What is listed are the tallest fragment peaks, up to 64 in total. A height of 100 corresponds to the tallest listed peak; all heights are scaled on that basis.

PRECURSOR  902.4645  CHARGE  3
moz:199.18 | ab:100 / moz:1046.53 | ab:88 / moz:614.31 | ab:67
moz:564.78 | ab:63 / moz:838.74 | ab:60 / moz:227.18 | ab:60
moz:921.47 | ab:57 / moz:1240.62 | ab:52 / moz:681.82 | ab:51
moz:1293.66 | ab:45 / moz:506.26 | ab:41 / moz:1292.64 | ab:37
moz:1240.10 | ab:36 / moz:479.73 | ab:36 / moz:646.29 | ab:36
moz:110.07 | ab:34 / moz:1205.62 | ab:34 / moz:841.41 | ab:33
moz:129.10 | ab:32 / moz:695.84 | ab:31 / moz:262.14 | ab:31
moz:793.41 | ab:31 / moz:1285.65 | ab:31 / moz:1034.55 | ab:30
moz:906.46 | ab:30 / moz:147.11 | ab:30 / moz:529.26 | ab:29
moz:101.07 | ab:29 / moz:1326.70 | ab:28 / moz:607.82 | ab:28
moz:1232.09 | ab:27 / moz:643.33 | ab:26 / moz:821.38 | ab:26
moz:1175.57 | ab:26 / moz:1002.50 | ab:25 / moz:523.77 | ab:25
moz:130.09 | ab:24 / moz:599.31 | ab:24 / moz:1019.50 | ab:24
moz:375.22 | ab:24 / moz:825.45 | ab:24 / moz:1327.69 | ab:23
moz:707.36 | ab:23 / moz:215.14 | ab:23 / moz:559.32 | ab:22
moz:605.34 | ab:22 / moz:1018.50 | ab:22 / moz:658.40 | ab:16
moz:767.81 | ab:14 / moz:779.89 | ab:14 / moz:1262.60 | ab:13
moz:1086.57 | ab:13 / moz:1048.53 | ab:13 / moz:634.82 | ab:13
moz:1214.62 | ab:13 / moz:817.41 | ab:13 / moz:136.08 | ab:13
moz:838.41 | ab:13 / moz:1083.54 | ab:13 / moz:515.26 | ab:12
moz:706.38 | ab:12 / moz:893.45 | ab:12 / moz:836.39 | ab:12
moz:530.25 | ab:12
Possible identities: {"ILENAQRFNQAQSGNIQSTVMLDK": "very high"}
Molecular formula: C114H189N35O39S
Calculated monoisotopic mass: 2704.3603 Da
Cleavages seen: 17 of 23
From protein: Signal transducer and activator of transcription 1-alpha/beta (STAT1, P42224)
Protein positions: 115-138
Precursor neutral mass: 2704.372 Da
Stretches of unproven order: N4-R7, F8-N9, G14-N15
Labelled peaks:
199.18  a(2)
227.18  b(2)
921.47  y(8)
506.26  y(4)
1292.64  y(12)
1240.10  y(22)++
1205.62  y(11)
129.10  y(1)-H2O
262.14  y(2)
793.41  y(7)
1285.65  b(11)
1034.55  y(9)
147.11  y(1)
101.07  immonium Q
607.82  b(10)++
643.33  b(11)++
1175.57  y(21)++
130.09  y(1)-NH3
599.31  b(10)-NH3++
375.22  y(3)
825.45  b(7)
707.36  b(12)++
605.34  y(5)
1086.57  b(9)
634.82  b(11)-NH3++
1214.62  b(10)
706.38  y(6)

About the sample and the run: The origin of the sample is Homo sapiens. Experimental condition: method: Q Exactive, LC-MS/MS. Proteins were subjected to digestion with trypsin. Tandem mass spectra were obtained by HCD.